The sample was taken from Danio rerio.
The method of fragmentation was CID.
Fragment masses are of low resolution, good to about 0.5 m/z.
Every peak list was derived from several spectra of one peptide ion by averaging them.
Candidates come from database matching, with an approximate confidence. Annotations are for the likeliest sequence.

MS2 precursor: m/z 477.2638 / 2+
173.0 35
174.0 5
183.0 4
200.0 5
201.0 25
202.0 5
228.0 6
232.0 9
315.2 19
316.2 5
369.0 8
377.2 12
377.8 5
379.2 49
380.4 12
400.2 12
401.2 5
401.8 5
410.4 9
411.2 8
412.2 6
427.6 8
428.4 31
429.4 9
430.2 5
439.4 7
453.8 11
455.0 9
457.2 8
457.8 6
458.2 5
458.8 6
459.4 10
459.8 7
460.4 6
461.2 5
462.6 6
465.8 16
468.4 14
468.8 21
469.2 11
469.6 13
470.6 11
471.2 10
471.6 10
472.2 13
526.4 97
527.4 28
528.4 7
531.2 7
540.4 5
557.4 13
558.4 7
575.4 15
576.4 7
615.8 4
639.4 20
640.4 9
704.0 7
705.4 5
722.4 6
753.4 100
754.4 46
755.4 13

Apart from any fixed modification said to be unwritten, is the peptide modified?
No, there is none to report.

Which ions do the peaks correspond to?
y3+ 379.2 | y4+ 526.4 | y5+ 639.4 | y6+ 753.4 | y6++ 377.2 | b3+ 315.2 | b4+ 428.4 | b5+ 575.4 | b6+ 722.4 | b5-H2O+ 557.4 | b6-NH3+ 705.4 | p-H2O++ 468.4 | y3+ iso1 380.4 | b4+ iso1 429.4 | y4+ iso1 527.4 | b5+ iso1 576.4 | y5+ iso1 640.4 | y6+ iso1 754.4

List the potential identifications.
SINLFFGR
Estimated confidence: confident

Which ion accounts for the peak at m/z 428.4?
Peak at m/z 428.4, assigned b4+: the first 4 residues (SINL), charge 1+.

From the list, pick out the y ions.
y3, y4, y5 and y6.

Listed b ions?
b3, b4, b5 and b6.

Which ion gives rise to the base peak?
m/z 753.4 = y6+; the last 6 residues (NLFFGR), charge 1+.